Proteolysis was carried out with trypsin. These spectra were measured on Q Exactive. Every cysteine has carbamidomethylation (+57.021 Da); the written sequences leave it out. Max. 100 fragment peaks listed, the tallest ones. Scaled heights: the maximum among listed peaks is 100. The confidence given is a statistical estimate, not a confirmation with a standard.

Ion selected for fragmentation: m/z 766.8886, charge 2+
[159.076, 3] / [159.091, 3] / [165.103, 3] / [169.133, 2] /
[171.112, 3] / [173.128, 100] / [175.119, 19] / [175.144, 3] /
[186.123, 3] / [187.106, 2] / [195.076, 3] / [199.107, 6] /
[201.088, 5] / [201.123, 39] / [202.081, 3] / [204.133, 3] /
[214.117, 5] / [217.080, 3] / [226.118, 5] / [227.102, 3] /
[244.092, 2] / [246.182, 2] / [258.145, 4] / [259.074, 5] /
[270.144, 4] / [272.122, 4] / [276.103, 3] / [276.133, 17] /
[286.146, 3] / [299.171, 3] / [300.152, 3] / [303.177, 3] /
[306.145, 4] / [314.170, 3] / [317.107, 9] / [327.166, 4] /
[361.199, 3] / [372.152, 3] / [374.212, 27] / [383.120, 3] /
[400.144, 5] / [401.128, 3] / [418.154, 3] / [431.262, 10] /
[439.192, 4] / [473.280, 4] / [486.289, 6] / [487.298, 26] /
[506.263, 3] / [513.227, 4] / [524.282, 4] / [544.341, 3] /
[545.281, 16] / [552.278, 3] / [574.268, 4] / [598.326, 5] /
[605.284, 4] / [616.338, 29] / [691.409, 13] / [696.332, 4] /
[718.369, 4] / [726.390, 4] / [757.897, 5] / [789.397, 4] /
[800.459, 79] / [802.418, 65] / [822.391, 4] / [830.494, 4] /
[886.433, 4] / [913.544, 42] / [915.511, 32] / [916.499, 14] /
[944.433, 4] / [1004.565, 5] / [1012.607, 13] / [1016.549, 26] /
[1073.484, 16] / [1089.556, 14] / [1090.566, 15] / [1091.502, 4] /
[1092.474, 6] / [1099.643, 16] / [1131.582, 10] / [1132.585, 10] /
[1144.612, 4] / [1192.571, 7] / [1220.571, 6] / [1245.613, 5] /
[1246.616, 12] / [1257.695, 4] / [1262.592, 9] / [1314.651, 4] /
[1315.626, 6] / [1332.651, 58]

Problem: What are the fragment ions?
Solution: {"175.119": "y1 +R", "303.177": "y2 +Q", "374.212": "y3 +A", "487.298": "y4 +I", "616.338": "y5 +E", "802.418": "y6 +W", "915.511": "y7 +L", "1016.549": "y8 +T", "1131.582": "y9 +D", "1245.613": "y10 +N", "1332.651": "y11 +S", "201.123": "b2 +TV", "598.326": "y5-H2O", "1314.651": "y11-H2O", "1315.626": "y11-NH3", "270.144": "b3-H2O", "173.128": "a2", "187.106": "internal VS", "202.081": "internal SN", "217.080": "internal DT", "314.170": "internal EIA", "317.107": "internal SND", "418.154": "internal SNDT", "159.091": "imm W", "1132.585": "y9 13C"}

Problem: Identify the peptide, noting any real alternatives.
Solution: TVSNDTLWEIAQR
Confidence: confident, 99%
Probably co-isolated: SAFQSVIPVSTGLAR [z=2] - b2 159.076, b3 306.145, y8 800.459, y9 913.544, y10 1012.607, y11 1099.643